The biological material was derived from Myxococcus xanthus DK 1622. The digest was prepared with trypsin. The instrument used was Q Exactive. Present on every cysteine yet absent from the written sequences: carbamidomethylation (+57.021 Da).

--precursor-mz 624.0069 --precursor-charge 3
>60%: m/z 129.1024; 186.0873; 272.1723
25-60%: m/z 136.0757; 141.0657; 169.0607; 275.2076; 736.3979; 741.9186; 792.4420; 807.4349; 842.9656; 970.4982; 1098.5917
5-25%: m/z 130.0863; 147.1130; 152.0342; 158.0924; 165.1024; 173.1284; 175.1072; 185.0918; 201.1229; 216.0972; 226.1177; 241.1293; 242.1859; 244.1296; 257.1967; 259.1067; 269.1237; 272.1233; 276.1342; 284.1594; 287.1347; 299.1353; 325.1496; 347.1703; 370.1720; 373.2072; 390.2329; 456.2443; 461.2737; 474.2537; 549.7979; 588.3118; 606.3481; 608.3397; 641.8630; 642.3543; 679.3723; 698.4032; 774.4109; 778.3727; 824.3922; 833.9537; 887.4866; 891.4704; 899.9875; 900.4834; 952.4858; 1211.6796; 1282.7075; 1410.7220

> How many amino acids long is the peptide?
It contains 18 residues.

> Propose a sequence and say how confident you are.
1. ANTTSLALKYAGAFADKK | 99%

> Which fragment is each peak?
129.1024: y1-H2O | 130.0863: y1-NH3 | 136.0757: immonium Y | 147.1130: y1 | 158.0924: a2 | 169.0607: b2-NH3 | 173.1284: int. SL-CO | 186.0873: b2 | 201.1229: int. SL | 216.0972: int. NT | 242.1859: int. LK | 244.1296: int. DK | 257.1967: y2-H2O | 269.1237: b3-H2O | 275.2076: y2 | 276.1342: int. GAF | 287.1347: b3 | 347.1703: int. AGAF | 370.1720: b4-H2O | 373.2072: y3-NH3 | 390.2329: y3 | 461.2737: y4 | 549.7979: y10 2+ | 606.3481: y11 2+ | 608.3397: y5 | 641.8630: y12 2+ | 679.3723: y6 | 698.4032: y13 2+ | 736.3979: y7 | 741.9186: y14 2+ | 792.4420: y15 2+ | 807.4349: y8 | 833.9537: y16-H2O 2+ | 842.9656: y16 2+ | 891.4704: y17-NH3 2+ | 899.9875: y17 2+ | 900.4834: y17 2+ 13C | 952.4858: y9-H2O | 970.4982: y9 | 1098.5917: y10 | 1211.6796: y11 | 1282.7075: y12

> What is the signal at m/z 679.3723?
Assignment for m/z 679.3723: y6, i.e. the last 6 residues (AFADKK), charge 1+.

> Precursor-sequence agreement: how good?
We calculate m/z 624.0071, so the error is -0.4 ppm.